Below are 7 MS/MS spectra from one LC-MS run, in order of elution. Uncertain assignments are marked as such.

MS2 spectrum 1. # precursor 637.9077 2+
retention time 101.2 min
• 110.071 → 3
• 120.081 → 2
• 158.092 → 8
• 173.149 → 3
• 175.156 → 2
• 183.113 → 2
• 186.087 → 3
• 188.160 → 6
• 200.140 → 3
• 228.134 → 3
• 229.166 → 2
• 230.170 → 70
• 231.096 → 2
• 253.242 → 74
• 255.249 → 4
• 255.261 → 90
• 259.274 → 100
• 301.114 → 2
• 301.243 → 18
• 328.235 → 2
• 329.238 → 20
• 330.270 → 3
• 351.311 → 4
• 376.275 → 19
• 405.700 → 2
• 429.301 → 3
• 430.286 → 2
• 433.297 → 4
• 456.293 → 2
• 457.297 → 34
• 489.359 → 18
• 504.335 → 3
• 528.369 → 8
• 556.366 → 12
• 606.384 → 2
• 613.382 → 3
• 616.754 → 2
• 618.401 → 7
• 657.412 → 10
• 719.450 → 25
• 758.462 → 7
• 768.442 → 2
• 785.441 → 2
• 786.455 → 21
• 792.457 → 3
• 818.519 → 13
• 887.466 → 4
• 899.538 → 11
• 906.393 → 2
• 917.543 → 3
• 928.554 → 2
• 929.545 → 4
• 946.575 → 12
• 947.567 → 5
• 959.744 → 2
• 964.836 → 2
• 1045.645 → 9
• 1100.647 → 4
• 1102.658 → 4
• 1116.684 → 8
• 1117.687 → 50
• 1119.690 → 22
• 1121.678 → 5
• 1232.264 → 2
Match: [TMT6plex]-VQVTELK[TMT6plex] (good)
Intensity explained: 41% | Order not shown by the fragments: none
Annotation:
• 110.071 → 3 ?
• 120.081 → 2 ?
• 158.092 → 8 ?
• 173.149 → 3 ?
• 175.156 → 2 ?
• 183.113 → 2 ?
• 186.087 → 3 ?
• 188.160 → 6 ?
• 200.140 → 3 ?
• 228.134 → 3 ?
• 229.166 → 2 ?
• 230.170 → 70 intact tag
• 231.096 → 2 ?
• 253.242 → 74 ?
• 255.249 → 4 ?
• 255.261 → 90 ?
• 259.274 → 100 ?
• 301.114 → 2 ?
• 301.243 → 18 a1
• 328.235 → 2 ?
• 329.238 → 20 b1
• 330.270 → 3 ?
• 351.311 → 4 ?
• 376.275 → 19 y1
• 405.700 → 2 ?
• 429.301 → 3 a2
• 430.286 → 2 ?
• 433.297 → 4 ?
• 456.293 → 2 ?
• 457.297 → 34 b2
• 489.359 → 18 y2
• 504.335 → 3 ?
• 528.369 → 8 a3
• 556.366 → 12 b3
• 606.384 → 2 ?
• 613.382 → 3 ?
• 616.754 → 2 ?
• 618.401 → 7 y3
• 657.412 → 10 b4
• 719.450 → 25 y4
• 758.462 → 7 a5
• 768.442 → 2 b5-H2O
• 785.441 → 2 ?
• 786.455 → 21 b5
• 792.457 → 3 ?
• 818.519 → 13 y5
• 887.466 → 4 ?
• 899.538 → 11 b6
• 906.393 → 2 ?
• 917.543 → 3 ?
• 928.554 → 2 ?
• 929.545 → 4 y6-NH3
• 946.575 → 12 y6
• 947.567 → 5 ?
• 959.744 → 2 ?
• 964.836 → 2 ?
• 1045.645 → 9 ?
• 1100.647 → 4 ?
• 1102.658 → 4 ?
• 1116.684 → 8 ?
• 1117.687 → 50 ?
• 1119.690 → 22 ?
• 1121.678 → 5 ?
• 1232.264 → 2 ?

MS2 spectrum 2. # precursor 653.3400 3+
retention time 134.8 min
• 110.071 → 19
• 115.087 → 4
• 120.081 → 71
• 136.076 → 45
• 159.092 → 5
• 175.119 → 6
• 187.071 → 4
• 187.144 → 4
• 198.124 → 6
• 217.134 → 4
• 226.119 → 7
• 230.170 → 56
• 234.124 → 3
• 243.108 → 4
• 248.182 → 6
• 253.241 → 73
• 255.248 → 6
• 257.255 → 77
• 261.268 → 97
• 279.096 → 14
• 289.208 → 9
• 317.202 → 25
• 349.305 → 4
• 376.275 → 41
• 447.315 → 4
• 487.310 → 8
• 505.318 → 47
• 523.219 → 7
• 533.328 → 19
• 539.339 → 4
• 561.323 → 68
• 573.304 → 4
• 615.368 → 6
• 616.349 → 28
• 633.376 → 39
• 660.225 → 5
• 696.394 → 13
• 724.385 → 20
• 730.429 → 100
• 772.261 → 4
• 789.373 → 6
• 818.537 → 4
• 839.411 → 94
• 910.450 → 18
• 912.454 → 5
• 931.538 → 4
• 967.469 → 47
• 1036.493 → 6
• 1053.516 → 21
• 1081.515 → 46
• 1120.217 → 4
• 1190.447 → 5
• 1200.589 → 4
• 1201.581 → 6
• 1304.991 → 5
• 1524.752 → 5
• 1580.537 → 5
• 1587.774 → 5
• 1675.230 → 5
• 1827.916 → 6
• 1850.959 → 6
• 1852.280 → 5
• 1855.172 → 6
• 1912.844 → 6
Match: [TMT6plex]-SPFYDAGNFPQEK[TMT6plex] (firm)
Intensity explained: 67% | Order not shown by the fragments: P2-F3
Annotation:
• 110.071 → 19 ?
• 115.087 → 4 ?
• 120.081 → 71 Imm-F
• 136.076 → 45 Imm-Y
• 159.092 → 5 ?
• 175.119 → 6 ?
• 187.071 → 4 internal DA
• 187.144 → 4 ?
• 198.124 → 6 internal PQ-CO
• 217.134 → 4 ?
• 226.119 → 7 internal PQ
• 230.170 → 56 intact tag
• 234.124 → 3 ?
• 243.108 → 4 internal AGN
• 248.182 → 6 ?
• 253.241 → 73 ?
• 255.248 → 6 ?
• 257.255 → 77 ?
• 261.268 → 97 ?
• 279.096 → 14 internal YD
• 289.208 → 9 a1
• 317.202 → 25 b1
• 349.305 → 4 ?
• 376.275 → 41 y1
• 447.315 → 4 ?
• 487.310 → 8 y2-H2O
• 505.318 → 47 y2
• 523.219 → 7 internal PFYD
• 533.328 → 19 a3
• 539.339 → 4 ?
• 561.323 → 68 b3
• 573.304 → 4 ?
• 615.368 → 6 y3-H2O
• 616.349 → 28 y3-NH3
• 633.376 → 39 y3
• 660.225 → 5 ?
• 696.394 → 13 a4
• 724.385 → 20 b4
• 730.429 → 100 y4
• 772.261 → 4 ?
• 789.373 → 6 ?
• 818.537 → 4 ?
• 839.411 → 94 b5
• 910.450 → 18 b6
• 912.454 → 5 ?
• 931.538 → 4 ?
• 967.469 → 47 b7
• 1036.493 → 6 ?
• 1053.516 → 21 a8
• 1081.515 → 46 b8
• 1120.217 → 4 ?
• 1190.447 → 5 ?
• 1200.589 → 4 ?
• 1201.581 → 6 ?
• 1304.991 → 5 ?
• 1524.752 → 5 ?
• 1580.537 → 5 ?
• 1587.774 → 5 ?
• 1675.230 → 5 ?
• 1827.916 → 6 ?
• 1850.959 → 6 ?
• 1852.280 → 5 ?
• 1855.172 → 6 ?
• 1912.844 → 6 ?

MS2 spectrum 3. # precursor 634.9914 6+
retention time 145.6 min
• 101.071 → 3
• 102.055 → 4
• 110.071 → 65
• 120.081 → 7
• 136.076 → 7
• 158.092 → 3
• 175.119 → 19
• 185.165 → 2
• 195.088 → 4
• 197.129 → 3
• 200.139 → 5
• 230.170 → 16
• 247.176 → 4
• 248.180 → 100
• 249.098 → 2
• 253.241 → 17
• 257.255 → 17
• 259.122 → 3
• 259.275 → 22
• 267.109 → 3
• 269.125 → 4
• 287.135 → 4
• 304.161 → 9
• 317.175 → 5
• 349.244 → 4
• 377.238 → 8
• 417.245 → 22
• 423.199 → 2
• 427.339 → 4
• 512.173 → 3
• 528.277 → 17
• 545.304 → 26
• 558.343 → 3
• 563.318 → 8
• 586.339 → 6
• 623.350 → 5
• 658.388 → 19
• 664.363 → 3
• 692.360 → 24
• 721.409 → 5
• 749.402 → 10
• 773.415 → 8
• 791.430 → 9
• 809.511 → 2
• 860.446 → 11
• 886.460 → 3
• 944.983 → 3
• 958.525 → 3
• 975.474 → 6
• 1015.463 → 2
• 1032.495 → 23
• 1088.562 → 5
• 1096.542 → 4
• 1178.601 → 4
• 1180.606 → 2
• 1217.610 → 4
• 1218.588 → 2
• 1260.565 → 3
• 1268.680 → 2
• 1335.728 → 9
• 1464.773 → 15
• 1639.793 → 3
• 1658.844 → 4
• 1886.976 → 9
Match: no reliable match

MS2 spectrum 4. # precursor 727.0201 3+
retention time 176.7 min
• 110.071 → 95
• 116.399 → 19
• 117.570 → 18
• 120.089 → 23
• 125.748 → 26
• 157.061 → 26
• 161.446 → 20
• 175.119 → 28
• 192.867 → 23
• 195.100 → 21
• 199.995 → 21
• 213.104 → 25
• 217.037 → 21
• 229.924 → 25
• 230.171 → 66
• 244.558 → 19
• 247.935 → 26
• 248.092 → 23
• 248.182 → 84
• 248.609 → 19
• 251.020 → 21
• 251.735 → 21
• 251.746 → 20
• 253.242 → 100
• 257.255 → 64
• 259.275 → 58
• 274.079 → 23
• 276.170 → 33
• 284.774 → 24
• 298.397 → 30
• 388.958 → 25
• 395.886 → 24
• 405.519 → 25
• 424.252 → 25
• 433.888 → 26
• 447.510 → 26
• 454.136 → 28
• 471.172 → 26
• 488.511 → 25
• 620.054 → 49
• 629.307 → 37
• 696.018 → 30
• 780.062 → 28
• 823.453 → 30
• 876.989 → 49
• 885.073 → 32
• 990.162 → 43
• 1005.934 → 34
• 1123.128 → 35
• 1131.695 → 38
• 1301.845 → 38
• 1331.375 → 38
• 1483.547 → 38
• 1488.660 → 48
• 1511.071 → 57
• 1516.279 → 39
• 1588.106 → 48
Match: no confident match

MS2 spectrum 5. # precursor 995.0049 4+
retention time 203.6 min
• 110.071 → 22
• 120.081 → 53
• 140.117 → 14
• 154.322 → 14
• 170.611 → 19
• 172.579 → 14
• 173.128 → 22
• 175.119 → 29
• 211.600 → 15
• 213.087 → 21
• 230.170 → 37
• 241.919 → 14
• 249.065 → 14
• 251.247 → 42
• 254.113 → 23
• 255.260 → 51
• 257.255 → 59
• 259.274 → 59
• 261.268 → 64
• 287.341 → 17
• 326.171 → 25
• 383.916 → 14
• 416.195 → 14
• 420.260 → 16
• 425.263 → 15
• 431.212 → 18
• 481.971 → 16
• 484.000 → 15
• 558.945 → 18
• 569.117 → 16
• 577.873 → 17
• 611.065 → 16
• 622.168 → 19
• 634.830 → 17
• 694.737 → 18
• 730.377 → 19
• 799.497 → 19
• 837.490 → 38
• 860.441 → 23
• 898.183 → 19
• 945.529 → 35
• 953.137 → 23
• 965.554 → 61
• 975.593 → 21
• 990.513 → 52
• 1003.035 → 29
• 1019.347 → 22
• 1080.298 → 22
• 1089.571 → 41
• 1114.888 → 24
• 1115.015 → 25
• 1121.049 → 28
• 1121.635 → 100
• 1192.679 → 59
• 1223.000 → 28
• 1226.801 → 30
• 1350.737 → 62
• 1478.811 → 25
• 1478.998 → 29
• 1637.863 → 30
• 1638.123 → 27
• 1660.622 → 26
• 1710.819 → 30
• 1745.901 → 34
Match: [Acetyl]-TSISTTFGQTLDPFK[TMT6plex]DASVDEDGTAGVQEGLIHIR (tentative)
Annotation:
• 110.071 → 22 Imm-H
• 120.081 → 53 Imm-F
• 140.117 → 14 ?
• 154.322 → 14 ?
• 170.611 → 19 ?
• 172.579 → 14 ?
• 173.128 → 22 ?
• 175.119 → 29 y1
• 211.600 → 15 ?
• 213.087 → 21 b2-H2O
• 230.170 → 37 intact tag
• 241.919 → 14 ?
• 249.065 → 14 ?
• 251.247 → 42 ?
• 254.113 → 23 ?
• 255.260 → 51 ?
• 257.255 → 59 ?
• 259.274 → 59 ?
• 261.268 → 64 ?
• 287.341 → 17 ?
• 326.171 → 25 b3-H2O
• 383.916 → 14 ?
• 416.195 → 14 ?
• 420.260 → 16 ?
• 425.263 → 15 y3
• 431.212 → 18 b4
• 481.971 → 16 ?
• 484.000 → 15 ?
• 558.945 → 18 ?
• 569.117 → 16 ?
• 577.873 → 17 ?
• 611.065 → 16 ?
• 622.168 → 19 ?
• 634.830 → 17 ?
• 694.737 → 18 ?
• 730.377 → 19 ?
• 799.497 → 19 ?
• 837.490 → 38 y7
• 860.441 → 23 ?
• 898.183 → 19 ?
• 945.529 → 35 ?
• 953.137 → 23 ?
• 965.554 → 61 y8
• 975.593 → 21 ?
• 990.513 → 52 precursor-H2O(4+)
• 1003.035 → 29 ?
• 1019.347 → 22 ?
• 1080.298 → 22 ?
• 1089.571 → 41 ?
• 1114.888 → 24 ?
• 1115.015 → 25 ?
• 1121.049 → 28 ?
• 1121.635 → 100 y10
• 1192.679 → 59 y11
• 1223.000 → 28 ?
• 1226.801 → 30 ?
• 1350.737 → 62 y13
• 1478.811 → 25 ?
• 1478.998 → 29 ?
• 1637.863 → 30 ?
• 1638.123 → 27 ?
• 1660.622 → 26 ?
• 1710.819 → 30 ?
• 1745.901 → 34 ?

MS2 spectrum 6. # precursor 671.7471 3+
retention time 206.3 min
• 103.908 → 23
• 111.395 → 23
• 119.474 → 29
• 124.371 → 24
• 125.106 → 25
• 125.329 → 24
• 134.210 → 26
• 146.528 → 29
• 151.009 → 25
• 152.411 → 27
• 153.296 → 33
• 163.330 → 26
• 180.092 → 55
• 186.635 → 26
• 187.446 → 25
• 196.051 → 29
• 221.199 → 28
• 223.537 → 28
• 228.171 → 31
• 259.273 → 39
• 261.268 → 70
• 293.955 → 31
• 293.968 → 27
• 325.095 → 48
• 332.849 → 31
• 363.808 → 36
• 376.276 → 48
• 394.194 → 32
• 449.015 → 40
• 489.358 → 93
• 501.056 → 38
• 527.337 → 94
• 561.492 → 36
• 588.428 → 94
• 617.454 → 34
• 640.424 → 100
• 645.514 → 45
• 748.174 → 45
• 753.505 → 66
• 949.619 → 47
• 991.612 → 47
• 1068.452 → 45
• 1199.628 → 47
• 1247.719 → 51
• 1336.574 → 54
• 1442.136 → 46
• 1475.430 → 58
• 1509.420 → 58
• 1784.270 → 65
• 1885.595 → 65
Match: [TMT6plex]-SPILLDDDTLLVLK[TMT6plex] (good)
Intensity explained: 25% | Order not shown by the fragments: S1-I3, D6-T9
Annotation:
• 103.908 → 23 ?
• 111.395 → 23 ?
• 119.474 → 29 ?
• 124.371 → 24 ?
• 125.106 → 25 ?
• 125.329 → 24 ?
• 134.210 → 26 ?
• 146.528 → 29 ?
• 151.009 → 25 ?
• 152.411 → 27 ?
• 153.296 → 33 ?
• 163.330 → 26 ?
• 180.092 → 55 ?
• 186.635 → 26 ?
• 187.446 → 25 ?
• 196.051 → 29 ?
• 221.199 → 28 ?
• 223.537 → 28 ?
• 228.171 → 31 ?
• 259.273 → 39 ?
• 261.268 → 70 ?
• 293.955 → 31 ?
• 293.968 → 27 ?
• 325.095 → 48 ?
• 332.849 → 31 ?
• 363.808 → 36 ?
• 376.276 → 48 y1
• 394.194 → 32 ?
• 449.015 → 40 ?
• 489.358 → 93 y2
• 501.056 → 38 ?
• 527.337 → 94 b3
• 561.492 → 36 ?
• 588.428 → 94 y3
• 617.454 → 34 ?
• 640.424 → 100 b4
• 645.514 → 45 ?
• 748.174 → 45 ?
• 753.505 → 66 b5
• 949.619 → 47 ?
• 991.612 → 47 ?
• 1068.452 → 45 ?
• 1199.628 → 47 b9
• 1247.719 → 51 ?
• 1336.574 → 54 ?
• 1442.136 → 46 ?
• 1475.430 → 58 ?
• 1509.420 → 58 ?
• 1784.270 → 65 ?
• 1885.595 → 65 ?

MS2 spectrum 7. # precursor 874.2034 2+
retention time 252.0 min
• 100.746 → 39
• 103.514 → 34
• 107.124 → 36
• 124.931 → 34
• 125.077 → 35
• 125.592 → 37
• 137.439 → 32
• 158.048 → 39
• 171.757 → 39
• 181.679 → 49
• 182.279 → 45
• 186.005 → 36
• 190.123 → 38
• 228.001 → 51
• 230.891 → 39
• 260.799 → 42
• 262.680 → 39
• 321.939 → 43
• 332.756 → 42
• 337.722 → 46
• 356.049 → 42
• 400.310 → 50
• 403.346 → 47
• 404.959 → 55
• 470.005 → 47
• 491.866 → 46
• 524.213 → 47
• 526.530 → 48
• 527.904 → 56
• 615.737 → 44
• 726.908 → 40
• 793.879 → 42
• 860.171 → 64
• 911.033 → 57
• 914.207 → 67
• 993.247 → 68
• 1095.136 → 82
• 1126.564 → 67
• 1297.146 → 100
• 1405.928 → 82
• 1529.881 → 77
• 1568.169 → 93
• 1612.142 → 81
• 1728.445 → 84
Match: unidentified

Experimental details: Species: Mytilus galloprovincialis. Sample conditions: run type: fraction series; material: gills; mixed conditions: control, solvent control (acetone) and TDCPP 10 µg/L at 7 and 28 days; extract: high pH reversed-phase peptide fraction; fraction: fraction 5. The proteins had been digested by trypsin. MS instrument: LTQ Orbitrap Elite.